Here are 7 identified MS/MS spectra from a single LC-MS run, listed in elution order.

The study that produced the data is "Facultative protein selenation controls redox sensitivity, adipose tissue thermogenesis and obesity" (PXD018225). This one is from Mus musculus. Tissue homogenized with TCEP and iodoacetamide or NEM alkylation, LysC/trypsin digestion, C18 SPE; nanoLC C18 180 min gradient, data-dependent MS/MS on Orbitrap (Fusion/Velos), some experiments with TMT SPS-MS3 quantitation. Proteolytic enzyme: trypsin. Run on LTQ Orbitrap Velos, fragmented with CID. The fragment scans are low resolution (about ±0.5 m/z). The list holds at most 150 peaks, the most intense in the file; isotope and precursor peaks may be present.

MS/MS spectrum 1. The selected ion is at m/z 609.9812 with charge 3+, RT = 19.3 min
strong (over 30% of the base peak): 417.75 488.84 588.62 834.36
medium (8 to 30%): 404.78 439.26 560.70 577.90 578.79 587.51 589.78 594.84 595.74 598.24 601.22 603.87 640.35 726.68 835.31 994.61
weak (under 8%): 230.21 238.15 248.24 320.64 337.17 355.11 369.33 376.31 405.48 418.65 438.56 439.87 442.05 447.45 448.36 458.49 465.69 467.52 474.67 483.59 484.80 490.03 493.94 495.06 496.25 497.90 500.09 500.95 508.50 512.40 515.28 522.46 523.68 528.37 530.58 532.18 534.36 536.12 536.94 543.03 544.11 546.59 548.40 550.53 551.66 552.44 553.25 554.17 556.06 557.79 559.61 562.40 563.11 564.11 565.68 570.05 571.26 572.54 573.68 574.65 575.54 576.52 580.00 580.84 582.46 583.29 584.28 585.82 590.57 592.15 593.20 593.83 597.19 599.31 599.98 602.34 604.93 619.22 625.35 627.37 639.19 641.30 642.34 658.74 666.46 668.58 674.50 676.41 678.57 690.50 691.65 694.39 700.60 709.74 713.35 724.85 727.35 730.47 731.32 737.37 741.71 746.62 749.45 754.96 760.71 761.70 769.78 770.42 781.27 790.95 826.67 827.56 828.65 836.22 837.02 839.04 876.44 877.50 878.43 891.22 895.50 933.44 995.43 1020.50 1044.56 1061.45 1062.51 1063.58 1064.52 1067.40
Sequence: [TMT6plex]-NPAQPASVPGGM[Oxidation]DVSR
How sure: 95%
Runners-up: nothing close
PTMs: a TMT 6/10/11-plex tag on the N-terminus and oxidation on M12
Molecular formula: C73[13C]4H127N22[15N]O26S
Theoretical neutral mass: 1826.9148 Da
Explained intensity: 36%
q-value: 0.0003
Source protein: Glutamyl-tRNA(Gln) amidotransferase subunit A, mitochondrial (Qrsl1, Q9CZN8)
Assigned peaks:
- y8, 834.36
- b8-H2O 2+, 488.84
- y8 2+, 417.75
- b4, 640.35
- y12 2+, 594.84
- y8 M+1, 835.31
- b6 2+, 404.78
- b8, 994.61
- b4 M+1, 641.30
- b8 M+1, 995.43
- y10, 1020.50
- b3, 512.40

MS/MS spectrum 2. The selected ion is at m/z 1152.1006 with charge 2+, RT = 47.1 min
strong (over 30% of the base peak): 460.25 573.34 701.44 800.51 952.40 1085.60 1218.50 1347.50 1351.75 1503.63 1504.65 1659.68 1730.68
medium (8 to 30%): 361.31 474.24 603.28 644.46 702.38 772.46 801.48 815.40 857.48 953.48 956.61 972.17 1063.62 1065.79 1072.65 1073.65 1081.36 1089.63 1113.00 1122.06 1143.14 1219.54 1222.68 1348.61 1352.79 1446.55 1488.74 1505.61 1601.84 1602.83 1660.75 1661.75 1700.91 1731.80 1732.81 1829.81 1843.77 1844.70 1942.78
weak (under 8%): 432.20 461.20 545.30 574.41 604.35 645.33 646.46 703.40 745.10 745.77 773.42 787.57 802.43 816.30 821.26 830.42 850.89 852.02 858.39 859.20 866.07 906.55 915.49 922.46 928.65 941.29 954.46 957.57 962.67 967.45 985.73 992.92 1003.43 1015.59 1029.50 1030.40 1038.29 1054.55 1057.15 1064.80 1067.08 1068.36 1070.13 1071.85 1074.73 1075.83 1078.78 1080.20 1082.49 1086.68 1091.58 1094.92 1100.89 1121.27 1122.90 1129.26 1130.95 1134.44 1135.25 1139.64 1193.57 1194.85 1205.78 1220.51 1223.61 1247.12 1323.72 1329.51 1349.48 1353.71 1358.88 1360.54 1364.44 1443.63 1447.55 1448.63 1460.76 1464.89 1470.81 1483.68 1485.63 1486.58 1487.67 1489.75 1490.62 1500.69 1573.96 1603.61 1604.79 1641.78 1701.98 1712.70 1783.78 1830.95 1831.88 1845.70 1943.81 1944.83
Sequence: [TMT6plex]-MVLAGVGVEHEHLVEC[Nethylmaleimide]AR
How sure: 99%
Runners-up: nothing close
PTMs: a TMT 6/10/11-plex tag on the N-terminus and N-ethylmaleimide on C16
Molecular formula: C97[13C]4H164N27[15N]O29S2
Theoretical neutral mass: 2302.1765 Da
Explained intensity: 71%
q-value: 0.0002
Source protein: Mitochondrial-processing peptidase subunit alpha (Pmpca, Q9DC61)
Assigned peaks:
- y12, 1503.63
- y14, 1659.68
- y9, 1218.50
- y7, 952.40
- b5, 701.44
- y15, 1730.68
- y10, 1347.50
- b6, 800.51
- b3, 573.34
- b9, 1085.60
- b2, 460.25
- y12 M+1, 1504.65
- b11, 1351.75
- b4, 644.46
- y14 M+1, 1660.75
- b7, 857.48
- y8, 1081.36
- y16, 1843.77
- b13, 1601.84
- b8, 956.61
- y9 M+1, 1219.54
- b10, 1222.68
- b14, 1700.91
- b6 M+1, 801.48
- b1, 361.31
- y17, 1942.78
- b12, 1488.74
- y7 M+1, 953.48
- y11, 1446.55
- b15, 1829.81
- precursor-H2O 2+, 1143.14
- y15 M+1, 1731.80
- y17 2+, 972.17
- y6, 815.40
- a6, 772.46
- b11 M+1, 1352.79
- y16 M+1, 1844.70
- y10 M+1, 1348.61
- y3, 474.24
- y4, 603.28
- a2, 432.20
- y10-H2O, 1329.51
- y11 M+1, 1447.55
- b3 M+1, 574.41
- b10 M+1, 1223.61
- b8 M+1, 957.57
- b4 M+1, 645.33
- y17 M+1, 1943.81
- b7 M+1, 858.39
- y8 M+1, 1082.49
- a8, 928.65
- b9 M+1, 1086.68
- y12-H2O, 1485.63
- b15 M+1, 1830.95
- b14 M+1, 1701.98
- b2 M+1, 461.20
- b12 M+1, 1489.75
- b12-H2O, 1470.81
- y4 M+1, 604.35
- y6 M+1, 816.30
- y14-H2O, 1641.78
- a3, 545.30
- y15-H2O, 1712.70

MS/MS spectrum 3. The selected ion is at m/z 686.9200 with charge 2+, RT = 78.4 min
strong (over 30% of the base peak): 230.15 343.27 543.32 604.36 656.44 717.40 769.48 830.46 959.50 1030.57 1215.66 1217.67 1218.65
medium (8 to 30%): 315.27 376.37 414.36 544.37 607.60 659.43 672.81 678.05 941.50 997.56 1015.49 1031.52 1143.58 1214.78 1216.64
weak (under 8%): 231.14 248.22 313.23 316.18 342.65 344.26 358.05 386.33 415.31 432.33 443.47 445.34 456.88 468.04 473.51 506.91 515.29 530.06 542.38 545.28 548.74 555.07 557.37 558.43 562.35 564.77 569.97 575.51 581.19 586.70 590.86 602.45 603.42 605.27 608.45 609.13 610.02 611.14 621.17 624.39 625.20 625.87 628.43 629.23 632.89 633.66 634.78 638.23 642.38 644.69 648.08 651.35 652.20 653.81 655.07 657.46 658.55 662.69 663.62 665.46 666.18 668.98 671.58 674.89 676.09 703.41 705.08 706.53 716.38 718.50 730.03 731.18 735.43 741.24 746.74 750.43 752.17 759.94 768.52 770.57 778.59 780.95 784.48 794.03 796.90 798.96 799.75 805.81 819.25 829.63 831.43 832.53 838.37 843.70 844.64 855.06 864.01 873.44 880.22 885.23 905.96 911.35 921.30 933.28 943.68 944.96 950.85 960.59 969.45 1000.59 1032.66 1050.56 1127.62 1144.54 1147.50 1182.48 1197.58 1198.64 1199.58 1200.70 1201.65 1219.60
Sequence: [TMT6plex]-IAELLC[Nethylmaleimide]K[TMT6plex]
How sure: 99%
Runners-up: nothing close
PTMs: a TMT 6/10/11-plex tag on the N-terminus, N-ethylmaleimide on C6 and a TMT 6/10/11-plex tag on K7
Molecular formula: C57[13C]8H111N11[15N]2O16S
Theoretical neutral mass: 1371.8202 Da
Explained intensity: 54%
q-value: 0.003
Source protein: E3 SUMO-protein ligase RanBP2 (Ranbp2, Q9ERU9)
Assigned peaks:
- y6, 1030.57
- y2, 604.36
- b3, 543.32
- y4, 830.46
- y3, 717.40
- b4, 656.44
- b5, 769.48
- y5, 959.50
- b1, 343.27
- y6 M+1, 1031.52
- b2, 414.36
- a1, 315.27
- y1, 376.37
- precursor-H2O 2+, 678.05
- b6, 997.56
- b3 M+1, 544.37
- y5-H2O, 941.50
- y2 M+1, 605.27
- y4 M+1, 831.43
- y5 M+1, 960.59
- b4 M+1, 657.46
- y3 M+1, 718.50
- b5 M+1, 770.57
- a3, 515.29
- a4, 628.43
- a2, 386.33
- b2 M+1, 415.31

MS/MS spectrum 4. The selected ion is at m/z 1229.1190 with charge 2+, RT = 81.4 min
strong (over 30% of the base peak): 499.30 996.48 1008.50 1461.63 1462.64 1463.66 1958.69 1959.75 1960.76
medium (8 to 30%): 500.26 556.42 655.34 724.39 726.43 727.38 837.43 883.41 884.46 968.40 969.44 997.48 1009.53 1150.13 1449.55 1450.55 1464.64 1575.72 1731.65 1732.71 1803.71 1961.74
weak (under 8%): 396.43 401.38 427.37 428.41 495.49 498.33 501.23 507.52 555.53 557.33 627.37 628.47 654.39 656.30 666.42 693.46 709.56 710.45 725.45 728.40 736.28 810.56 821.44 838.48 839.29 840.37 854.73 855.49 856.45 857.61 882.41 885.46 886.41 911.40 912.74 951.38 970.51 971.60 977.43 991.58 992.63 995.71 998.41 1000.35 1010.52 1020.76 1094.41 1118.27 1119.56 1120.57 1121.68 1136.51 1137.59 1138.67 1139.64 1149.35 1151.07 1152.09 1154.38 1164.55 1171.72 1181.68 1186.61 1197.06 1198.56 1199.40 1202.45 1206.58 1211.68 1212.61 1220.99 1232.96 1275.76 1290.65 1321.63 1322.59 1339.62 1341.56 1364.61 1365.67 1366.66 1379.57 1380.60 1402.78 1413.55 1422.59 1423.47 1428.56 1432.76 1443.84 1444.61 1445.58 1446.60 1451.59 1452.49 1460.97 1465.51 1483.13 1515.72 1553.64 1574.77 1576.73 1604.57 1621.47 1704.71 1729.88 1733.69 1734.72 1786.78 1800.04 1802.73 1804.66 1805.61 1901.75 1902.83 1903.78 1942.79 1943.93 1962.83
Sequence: [TMT6plex]-GPDGVC[Nethylmaleimide]IPC[Nethylmaleimide]QPGQPGQLVGR
How sure: 99%
Runners-up: nothing close
PTMs: a TMT 6/10/11-plex tag on the N-terminus, N-ethylmaleimide on C6 and N-ethylmaleimide on C9
Molecular formula: C103[13C]4H170N29[15N]O32S2
Theoretical neutral mass: 2456.2143 Da
Explained intensity: 45%
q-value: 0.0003
Source protein: Long-chain fatty acid transport protein 4 (Slc27a4, Q91VE0)
Assigned peaks:
- b3, 499.30
- y13, 1461.63
- y10, 1008.50
- y17, 1958.69
- b7, 996.48
- b6, 883.41
- y7, 726.43
- y10 M+1, 1009.53
- b10 M+1, 1450.55
- b10, 1449.55
- a7, 968.40
- b3 M+1, 500.26
- b6 M+1, 884.46
- y7 M+1, 727.38
- a12, 1575.72
- b5, 655.34
- y8-NH3, 837.43
- b4, 556.42
- b13, 1731.65
- a6, 855.49
- y14, 1574.77
- y15, 1802.73
- b9, 1321.63
- a5, 627.37
- y8-NH3 M+1, 838.48
- b5 M+1, 656.30
- b9 M+1, 1322.59
- y10-NH3, 991.58
- y12 M+1, 1365.67
- y13-NH3, 1444.61
- y4-NH3, 427.37
- y12, 1364.61
- y11, 1136.51
- y11-NH3, 1119.56
- b4 M+1, 557.33
- y11-NH3 M+1, 1120.57

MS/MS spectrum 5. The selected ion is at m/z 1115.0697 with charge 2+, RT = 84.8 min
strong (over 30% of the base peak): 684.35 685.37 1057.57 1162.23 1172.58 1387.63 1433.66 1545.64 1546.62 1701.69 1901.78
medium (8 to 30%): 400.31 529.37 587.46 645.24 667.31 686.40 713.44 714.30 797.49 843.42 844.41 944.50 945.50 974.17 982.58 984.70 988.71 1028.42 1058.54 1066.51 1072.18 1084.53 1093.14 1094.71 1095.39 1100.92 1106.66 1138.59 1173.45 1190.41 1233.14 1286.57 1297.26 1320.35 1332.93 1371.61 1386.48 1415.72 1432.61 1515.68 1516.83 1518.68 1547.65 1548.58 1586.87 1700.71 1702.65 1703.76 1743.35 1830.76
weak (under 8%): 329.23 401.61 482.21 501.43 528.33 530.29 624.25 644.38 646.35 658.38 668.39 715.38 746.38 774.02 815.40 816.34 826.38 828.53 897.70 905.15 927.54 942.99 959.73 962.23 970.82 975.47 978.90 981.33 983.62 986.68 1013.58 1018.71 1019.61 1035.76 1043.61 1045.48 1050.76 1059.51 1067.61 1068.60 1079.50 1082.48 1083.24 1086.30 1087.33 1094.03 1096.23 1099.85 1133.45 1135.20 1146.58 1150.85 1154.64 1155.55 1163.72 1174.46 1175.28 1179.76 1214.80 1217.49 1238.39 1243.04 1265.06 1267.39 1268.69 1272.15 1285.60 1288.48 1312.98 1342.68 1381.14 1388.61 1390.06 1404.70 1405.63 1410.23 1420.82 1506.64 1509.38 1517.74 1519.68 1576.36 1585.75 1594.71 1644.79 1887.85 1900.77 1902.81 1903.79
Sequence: [TMT6plex]-VAEGQETC[Nethylmaleimide]PYLPPFPAR
How sure: 99%
Runners-up: nothing close
PTMs: a TMT 6/10/11-plex tag on the N-terminus and N-ethylmaleimide on C8
Molecular formula: C99[13C]4H154N23[15N]O29S
Theoretical neutral mass: 2228.1139 Da
Explained intensity: 35%
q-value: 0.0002
Source protein: Large ribosomal subunit protein mL38 (Mrpl38, Q8K2M0)
Assigned peaks:
- y6, 684.35
- b11, 1545.64
- y6 M+1, 685.37
- y9, 1057.57
- b8, 1172.58
- b8 M+1, 1173.45
- y9 M+1, 1058.54
- b6, 843.42
- b5, 714.30
- y14, 1700.71
- b3, 529.37
- b10, 1432.61
- y11, 1386.48
- y12, 1515.68
- b6 M+1, 844.41
- b7, 944.50
- y5, 587.46
- y6-NH3, 667.31
- y7, 797.49
- b10-NH3, 1415.72
- b7 M+1, 945.50
- b2, 400.31
- b5 M+1, 715.38
- y10, 1285.60
- y16, 1900.77
- a6, 815.40
- a3, 501.43
- b8-NH3, 1155.55
- y6-NH3 M+1, 668.39
- b1, 329.23
- b6-NH3, 826.38
- y10-NH3, 1268.69
- b3 M+1, 530.29
- b7-NH3, 927.54
- b8-H2O, 1154.64

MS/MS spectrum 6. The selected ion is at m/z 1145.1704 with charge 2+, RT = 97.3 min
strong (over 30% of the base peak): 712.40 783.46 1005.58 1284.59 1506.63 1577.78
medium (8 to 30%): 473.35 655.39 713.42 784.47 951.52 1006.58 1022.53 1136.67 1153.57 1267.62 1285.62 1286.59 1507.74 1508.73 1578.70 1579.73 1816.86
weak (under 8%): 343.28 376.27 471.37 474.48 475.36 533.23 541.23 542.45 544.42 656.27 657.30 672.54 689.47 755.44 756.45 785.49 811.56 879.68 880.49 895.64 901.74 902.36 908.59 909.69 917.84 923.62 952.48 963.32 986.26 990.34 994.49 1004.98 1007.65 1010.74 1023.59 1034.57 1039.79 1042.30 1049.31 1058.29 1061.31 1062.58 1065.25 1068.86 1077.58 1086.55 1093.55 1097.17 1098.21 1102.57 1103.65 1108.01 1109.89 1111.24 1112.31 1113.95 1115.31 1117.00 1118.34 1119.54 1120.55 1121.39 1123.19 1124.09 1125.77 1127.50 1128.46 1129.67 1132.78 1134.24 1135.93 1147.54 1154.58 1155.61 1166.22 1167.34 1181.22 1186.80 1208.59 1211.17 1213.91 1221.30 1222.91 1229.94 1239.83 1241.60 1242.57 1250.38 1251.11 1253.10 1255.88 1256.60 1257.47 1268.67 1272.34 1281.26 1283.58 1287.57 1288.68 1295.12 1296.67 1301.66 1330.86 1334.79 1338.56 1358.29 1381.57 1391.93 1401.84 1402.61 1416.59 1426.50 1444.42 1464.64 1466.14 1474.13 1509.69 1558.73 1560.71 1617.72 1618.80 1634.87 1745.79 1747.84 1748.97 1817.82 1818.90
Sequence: [TMT6plex]-LQALQPAAMMPPVPAAPK[TMT6plex]
How sure: 99%
Runners-up: nothing close
PTMs: a TMT 6/10/11-plex tag on the N-terminus and a TMT 6/10/11-plex tag on K18
Molecular formula: C99[13C]8H179N23[15N]2O25S2
Theoretical neutral mass: 2288.3154 Da
Explained intensity: 70%
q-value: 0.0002
Source protein: Disintegrin and metalloproteinase domain-containing protein 17 (Adam17, Q9Z0F8)
Assigned peaks:
- b10, 1284.59
- y8, 1005.58
- b5, 783.46
- y5, 712.40
- y13, 1506.63
- b13, 1577.78
- y2, 473.35
- b10 M+1, 1285.62
- y8 M+1, 1006.58
- b8, 1022.53
- b9, 1153.57
- b16, 1816.86
- y13 M+1, 1507.74
- b4, 655.39
- b5 M+1, 784.47
- y5 M+1, 713.42
- y10, 1267.62
- b13 M+1, 1578.70
- b7, 951.52
- y7, 908.59
- y3, 544.42
- b16 M+1, 1817.82
- b2, 471.37
- b9 M+1, 1154.58
- y14, 1634.87
- y2 M+1, 474.48
- b15, 1745.79
- a8, 994.49
- b4 M+1, 656.27
- a5, 755.44
- y14-NH3, 1617.72
- y7 M+1, 909.69
- b8 M+1, 1023.59
- y1, 376.27
- y10 M+1, 1268.67
- b6, 880.49
- y15, 1747.84
- b11, 1381.57
- y14-NH3 M+1, 1618.80
- y15 M+1, 1748.97
- b7 M+1, 952.48

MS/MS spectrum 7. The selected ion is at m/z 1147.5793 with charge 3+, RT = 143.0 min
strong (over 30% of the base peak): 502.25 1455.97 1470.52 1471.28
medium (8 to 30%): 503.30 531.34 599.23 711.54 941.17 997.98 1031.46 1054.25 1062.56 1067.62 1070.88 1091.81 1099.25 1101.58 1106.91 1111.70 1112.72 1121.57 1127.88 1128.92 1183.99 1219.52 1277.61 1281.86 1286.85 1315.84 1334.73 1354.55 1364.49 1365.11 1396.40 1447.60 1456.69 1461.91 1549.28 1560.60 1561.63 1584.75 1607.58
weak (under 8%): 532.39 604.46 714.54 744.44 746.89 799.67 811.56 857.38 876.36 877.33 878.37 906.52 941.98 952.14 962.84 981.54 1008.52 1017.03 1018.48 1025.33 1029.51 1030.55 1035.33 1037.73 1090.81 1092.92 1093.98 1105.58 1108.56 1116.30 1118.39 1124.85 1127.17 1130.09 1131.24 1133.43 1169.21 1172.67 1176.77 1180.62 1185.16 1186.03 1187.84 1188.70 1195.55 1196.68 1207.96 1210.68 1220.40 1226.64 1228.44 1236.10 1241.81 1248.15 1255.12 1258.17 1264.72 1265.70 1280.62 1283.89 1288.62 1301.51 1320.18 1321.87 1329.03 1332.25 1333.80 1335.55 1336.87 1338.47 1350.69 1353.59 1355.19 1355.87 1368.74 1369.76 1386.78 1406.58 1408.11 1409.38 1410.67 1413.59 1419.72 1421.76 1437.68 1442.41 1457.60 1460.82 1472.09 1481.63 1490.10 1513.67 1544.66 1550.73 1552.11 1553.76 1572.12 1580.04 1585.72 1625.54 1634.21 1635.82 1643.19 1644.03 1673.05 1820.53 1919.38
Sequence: [TMT6plex]-DWPPIK[TMT6plex]PEQAMELLDC[Nethylmaleimide]NYPDPMVR
How sure: 99%
Runners-up: nothing close
PTMs: a TMT 6/10/11-plex tag on the N-terminus, a TMT 6/10/11-plex tag on K6 and N-ethylmaleimide on C16
Molecular formula: C149[13C]8H240N34[15N]2O44S3
Theoretical neutral mass: 3439.7020 Da
Explained intensity: 31%
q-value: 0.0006
Source protein: Phosphatidylinositol 4,5-bisphosphate 3-kinase catalytic subunit alpha isoform (Pik3ca, P42337)
Assigned peaks:
- b20 2+, 1470.52
- y22 2+, 1455.97
- y4, 502.25
- b15 2+, 1111.70
- b18 2+, 1364.49
- b12 2+, 941.17
- y9, 1219.52
- b13 2+, 997.98
- b14 2+, 1054.25
- y11, 1447.60
- y12, 1560.60
- b22 2+, 1584.75
- b2, 531.34
- y5-H2O, 599.23
- y12 M+1, 1561.63
- b8 2+, 711.54
- y7, 877.33
- y9 M+1, 1220.40
- b8, 1421.76